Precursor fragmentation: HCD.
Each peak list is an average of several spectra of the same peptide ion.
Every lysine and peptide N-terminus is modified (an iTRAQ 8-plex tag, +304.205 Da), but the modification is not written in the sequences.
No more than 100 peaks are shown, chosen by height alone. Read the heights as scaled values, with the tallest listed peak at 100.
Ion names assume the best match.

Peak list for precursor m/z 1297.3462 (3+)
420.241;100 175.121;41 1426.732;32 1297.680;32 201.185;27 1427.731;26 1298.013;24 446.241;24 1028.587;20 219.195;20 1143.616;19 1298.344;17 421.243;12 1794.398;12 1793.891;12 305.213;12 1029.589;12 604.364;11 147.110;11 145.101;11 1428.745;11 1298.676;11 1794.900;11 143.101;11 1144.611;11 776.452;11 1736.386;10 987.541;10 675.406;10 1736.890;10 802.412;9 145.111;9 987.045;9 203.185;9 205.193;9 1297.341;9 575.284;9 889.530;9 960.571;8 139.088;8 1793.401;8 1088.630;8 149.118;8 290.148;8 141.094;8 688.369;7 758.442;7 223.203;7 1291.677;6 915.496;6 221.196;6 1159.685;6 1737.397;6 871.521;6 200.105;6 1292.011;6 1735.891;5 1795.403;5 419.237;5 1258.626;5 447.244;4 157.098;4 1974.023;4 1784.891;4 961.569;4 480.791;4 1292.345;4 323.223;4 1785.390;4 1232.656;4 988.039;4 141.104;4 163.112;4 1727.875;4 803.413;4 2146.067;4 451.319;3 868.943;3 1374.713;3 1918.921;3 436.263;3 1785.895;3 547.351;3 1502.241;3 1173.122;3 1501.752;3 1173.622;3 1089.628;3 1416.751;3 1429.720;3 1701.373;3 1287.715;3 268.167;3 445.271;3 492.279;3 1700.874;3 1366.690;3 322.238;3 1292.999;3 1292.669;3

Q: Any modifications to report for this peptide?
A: Yes, the peptide carries deamidation on N1.

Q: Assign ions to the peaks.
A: 175.121: y1 +R, 290.148: y2 +D, 446.241: y4 +GV, 575.284: y5 +E, 688.369: y6 +L, 802.412: y7 +N, 915.496: y8 +L, 1028.587: y9 +L, 1143.616: y10 +D, 1258.626: y11 +D, 1426.732: y13 +PA, 987.045: y15^2+ +NK, 1173.122: y19^2+, 1735.891: y30^2+, 420.241: b1 +N[Deamidated], 604.364: b3 +AL, 675.406: b4 +A, 776.452: b5 +T, 889.530: b6 +I, 960.571: b7 +A, 1088.630: b8 +Q, 1159.685: b9 +A, 1287.715: b10 +Q, 1416.751: b11 +E, 1232.656: b18^2+, 758.442: b5-H2O, 871.521: b6-H2O, 1291.677: precursor-NH3^3+, 1297.341: precursor^3+, 157.098: int. GV, 200.105: int. AQ, 547.351: int. NK, 305.213: cleaved tag, 421.243: b1 M+1, 447.244: y4 M+1, 803.413: y7 M+1, 961.569: b7 M+1, 987.541: y15^2+ M+1, 988.039: y15^2+ M+2, 1029.589: y9 M+1, 1089.628: b8 M+1, 1144.611: y10 M+1, 1173.622: y19^2+ M+1, 1292.011: precursor-NH3^3+ M+1, 1292.345: precursor-NH3^3+ M+2, 1292.669: precursor-NH3^3+ M+3, 1297.680: precursor^3+ M+1, 1298.013: precursor^3+ M+2, 1298.344: precursor^3+ M+3, 1427.731: y13 M+1, 1428.745: y13 M+2, 1736.386: y30^2+ M+1, 1736.890: y30^2+ M+2, 1737.397: y30^2+ M+3

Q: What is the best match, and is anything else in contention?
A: N[Deamidated]ALATIAQAQEESLGDNKPADDLLNLEGVDR
Match confidence: 0.99

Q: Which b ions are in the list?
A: b1, b3, b4, b5, b6, b7, b8, b9, b10, b11 and b18.

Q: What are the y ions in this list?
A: y1, y2, y4, y5, y6, y7, y8, y9, y10, y11, y13, y15, y19 and y30.